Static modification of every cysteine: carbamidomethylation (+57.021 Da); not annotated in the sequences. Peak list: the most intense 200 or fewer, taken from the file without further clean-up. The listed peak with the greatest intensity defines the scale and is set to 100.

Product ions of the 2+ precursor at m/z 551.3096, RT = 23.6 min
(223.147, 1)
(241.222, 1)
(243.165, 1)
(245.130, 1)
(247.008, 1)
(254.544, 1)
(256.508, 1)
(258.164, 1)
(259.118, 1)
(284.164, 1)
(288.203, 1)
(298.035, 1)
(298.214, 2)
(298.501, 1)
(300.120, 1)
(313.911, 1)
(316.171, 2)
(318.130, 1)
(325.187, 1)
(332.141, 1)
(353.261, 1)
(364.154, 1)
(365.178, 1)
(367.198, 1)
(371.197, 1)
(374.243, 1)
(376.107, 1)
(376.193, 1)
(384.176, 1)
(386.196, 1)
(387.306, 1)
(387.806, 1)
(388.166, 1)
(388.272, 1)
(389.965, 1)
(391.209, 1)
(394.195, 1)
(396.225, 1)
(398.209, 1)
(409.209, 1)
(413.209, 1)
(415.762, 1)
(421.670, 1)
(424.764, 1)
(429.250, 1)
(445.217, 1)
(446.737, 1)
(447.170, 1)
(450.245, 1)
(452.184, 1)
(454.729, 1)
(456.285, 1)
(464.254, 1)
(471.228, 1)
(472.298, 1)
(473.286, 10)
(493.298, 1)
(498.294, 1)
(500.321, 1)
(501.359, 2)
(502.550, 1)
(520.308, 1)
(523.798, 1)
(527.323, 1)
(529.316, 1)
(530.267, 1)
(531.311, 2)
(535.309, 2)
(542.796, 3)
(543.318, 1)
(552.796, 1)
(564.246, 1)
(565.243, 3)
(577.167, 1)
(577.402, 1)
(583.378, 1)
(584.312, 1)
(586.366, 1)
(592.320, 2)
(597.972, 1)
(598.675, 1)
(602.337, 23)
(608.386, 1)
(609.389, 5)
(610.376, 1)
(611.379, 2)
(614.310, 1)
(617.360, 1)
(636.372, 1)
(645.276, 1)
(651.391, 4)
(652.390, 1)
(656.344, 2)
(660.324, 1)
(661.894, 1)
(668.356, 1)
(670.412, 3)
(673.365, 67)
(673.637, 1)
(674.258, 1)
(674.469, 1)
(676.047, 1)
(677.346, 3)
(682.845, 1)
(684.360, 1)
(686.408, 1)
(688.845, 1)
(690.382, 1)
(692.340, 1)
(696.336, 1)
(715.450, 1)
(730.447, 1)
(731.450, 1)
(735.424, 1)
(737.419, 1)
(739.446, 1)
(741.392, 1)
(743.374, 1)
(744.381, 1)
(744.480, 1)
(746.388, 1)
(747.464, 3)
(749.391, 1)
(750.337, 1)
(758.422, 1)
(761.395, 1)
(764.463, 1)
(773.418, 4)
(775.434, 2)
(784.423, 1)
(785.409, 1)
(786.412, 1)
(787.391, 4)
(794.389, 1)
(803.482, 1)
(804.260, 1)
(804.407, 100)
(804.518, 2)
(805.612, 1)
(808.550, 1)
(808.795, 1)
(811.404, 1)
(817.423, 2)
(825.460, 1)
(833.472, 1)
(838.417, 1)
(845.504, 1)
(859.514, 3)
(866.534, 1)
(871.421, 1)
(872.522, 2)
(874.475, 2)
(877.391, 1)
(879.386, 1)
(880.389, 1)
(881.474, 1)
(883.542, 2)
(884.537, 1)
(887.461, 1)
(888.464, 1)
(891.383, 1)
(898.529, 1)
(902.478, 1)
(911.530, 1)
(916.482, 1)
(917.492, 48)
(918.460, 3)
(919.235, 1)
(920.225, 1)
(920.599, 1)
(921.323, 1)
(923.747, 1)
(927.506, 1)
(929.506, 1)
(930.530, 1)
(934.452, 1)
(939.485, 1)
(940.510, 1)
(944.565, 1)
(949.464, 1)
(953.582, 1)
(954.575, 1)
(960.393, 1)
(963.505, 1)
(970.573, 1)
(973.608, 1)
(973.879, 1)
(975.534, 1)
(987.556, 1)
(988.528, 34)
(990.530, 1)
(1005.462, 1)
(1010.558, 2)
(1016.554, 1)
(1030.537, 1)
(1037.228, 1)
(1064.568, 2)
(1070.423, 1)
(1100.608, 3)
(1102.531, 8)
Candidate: IAIMAEGQLR
Probability correct: 99%
Alternative assignments: none
Bonds covered: 7 of 9
Interpreted peaks: 804.407: y7, 673.365: y6, 917.492: y8, 988.528: y9, 473.286: y4, 542.796: parent-NH3²⁺, 316.171: internal-AIM, 298.214: b3, 656.344: y6-NH3, 394.195: y7-NH3²⁺, 450.245: y8-H2O²⁺, 584.312: y5-H2O, 445.217: internal-IMAE, 288.203: y2, 927.506: b9

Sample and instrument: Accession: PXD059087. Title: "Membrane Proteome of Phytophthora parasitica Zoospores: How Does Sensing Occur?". Biological source: Phytophthora nicotianae. Conditions of this sample: material: zoospore flagella membrane fraction; time: zoospore stage; medium: V8 liquid medium, then 2% water agar for 7 days, zoospores released in water; extract: membrane-enriched (Mem-PER), SDS-PAGE gel band in-gel tryptic digest. The digestion used trypsin. Which instrument? timsTOF Pro.